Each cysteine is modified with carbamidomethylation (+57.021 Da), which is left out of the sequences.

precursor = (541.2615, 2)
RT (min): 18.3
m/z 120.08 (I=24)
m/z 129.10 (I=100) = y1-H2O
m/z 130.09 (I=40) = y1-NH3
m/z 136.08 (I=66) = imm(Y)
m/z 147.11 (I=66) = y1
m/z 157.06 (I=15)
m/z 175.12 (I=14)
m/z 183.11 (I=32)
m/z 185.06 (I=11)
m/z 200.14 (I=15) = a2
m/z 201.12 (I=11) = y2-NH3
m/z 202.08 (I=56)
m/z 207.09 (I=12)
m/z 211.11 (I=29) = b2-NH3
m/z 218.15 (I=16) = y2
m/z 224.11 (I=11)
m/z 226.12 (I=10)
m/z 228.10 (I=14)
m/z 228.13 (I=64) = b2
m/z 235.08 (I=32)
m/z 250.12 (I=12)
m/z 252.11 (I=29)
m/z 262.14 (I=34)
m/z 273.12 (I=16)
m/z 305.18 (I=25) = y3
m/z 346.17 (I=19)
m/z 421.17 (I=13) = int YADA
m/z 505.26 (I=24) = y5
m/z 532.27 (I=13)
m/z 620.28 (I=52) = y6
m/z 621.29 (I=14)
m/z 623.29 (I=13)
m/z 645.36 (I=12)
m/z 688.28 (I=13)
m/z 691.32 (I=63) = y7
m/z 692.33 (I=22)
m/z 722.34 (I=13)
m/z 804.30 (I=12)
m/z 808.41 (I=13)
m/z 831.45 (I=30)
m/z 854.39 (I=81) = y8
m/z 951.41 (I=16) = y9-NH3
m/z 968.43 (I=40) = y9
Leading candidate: INYADAESAK
Estimated probability: 99%
Calculated monoisotopic mass: 1080.5088 Da; Precursor error: -0.3 ppm; Backbone bonds with an ion: 8 of 9; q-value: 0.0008; Cleavage: one end was not made by the enzyme

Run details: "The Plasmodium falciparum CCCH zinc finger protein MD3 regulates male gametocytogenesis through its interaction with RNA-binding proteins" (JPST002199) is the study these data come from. The sample: organism: Plasmodium falciparum. Proteolytic enzyme: trypsin. Fragmentation was carried out by HCD.